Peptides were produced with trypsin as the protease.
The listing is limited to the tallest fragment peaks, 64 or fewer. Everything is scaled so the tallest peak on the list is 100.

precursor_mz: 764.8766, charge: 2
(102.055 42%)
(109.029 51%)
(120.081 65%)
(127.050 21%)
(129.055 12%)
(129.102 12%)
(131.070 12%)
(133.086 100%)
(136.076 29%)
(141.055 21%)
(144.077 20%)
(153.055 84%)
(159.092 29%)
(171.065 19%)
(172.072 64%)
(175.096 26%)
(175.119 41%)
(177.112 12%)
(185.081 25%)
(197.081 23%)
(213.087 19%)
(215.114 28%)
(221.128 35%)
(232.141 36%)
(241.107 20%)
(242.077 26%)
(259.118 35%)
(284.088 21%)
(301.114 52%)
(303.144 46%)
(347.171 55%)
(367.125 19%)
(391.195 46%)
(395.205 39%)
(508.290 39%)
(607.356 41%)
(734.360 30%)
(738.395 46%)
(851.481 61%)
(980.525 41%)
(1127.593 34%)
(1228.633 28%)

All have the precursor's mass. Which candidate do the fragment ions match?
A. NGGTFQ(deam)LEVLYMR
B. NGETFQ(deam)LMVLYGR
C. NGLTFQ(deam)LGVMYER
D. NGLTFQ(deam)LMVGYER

(B)
Matched b and y ions: 2 for A, 12 for B, 2 for C and 2 for D.

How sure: firm, 99%
Peak assignments: 120.081 is imm(F); 172.072 is b2; 851.481 is y7; 301.114 is b3; 738.395 is y6; 102.055 is imm(E); 607.356 is y5; 175.119 is y1; 980.525 is y8; 508.290 is y4; 395.205 is y3; 232.141 is y2; 1127.593 is y9; 136.076 is imm(Y); 1228.633 is y10; 215.114 is y2-NH3; 284.088 is b3-NH3; 144.077 is a2